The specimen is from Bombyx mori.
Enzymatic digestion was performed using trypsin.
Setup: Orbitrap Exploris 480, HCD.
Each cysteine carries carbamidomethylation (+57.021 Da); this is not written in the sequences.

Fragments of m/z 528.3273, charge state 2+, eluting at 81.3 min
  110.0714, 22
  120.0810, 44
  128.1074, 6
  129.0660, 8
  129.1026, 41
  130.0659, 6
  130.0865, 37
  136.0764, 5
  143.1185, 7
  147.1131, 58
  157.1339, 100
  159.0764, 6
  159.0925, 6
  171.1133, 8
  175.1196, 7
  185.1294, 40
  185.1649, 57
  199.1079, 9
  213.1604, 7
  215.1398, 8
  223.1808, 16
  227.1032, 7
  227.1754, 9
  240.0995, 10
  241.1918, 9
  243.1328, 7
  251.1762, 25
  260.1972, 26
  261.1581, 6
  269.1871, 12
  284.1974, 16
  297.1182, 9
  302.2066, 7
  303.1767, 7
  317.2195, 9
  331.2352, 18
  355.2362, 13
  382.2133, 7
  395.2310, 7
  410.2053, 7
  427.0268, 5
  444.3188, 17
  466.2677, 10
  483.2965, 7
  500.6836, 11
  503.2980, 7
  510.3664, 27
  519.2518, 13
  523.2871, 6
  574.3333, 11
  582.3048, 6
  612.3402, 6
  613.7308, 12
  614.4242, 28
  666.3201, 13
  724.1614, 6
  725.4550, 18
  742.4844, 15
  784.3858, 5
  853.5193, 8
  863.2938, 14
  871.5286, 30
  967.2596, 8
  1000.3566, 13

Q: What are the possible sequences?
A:
* ALEQGLLAIK (near certain)

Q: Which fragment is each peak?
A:
y1-H2O: 129.1026
y1-NH3: 130.0865
y1: 147.1131
a2: 157.1339
b2: 185.1294
y2: 260.1972
int. GLL: 284.1974
y3: 331.2352
int. GLLA: 355.2362
y4: 444.3188
b6: 612.3402
y6: 614.4242
y7-NH3: 725.4550
y7: 742.4844
y8-H2O: 853.5193
y8: 871.5286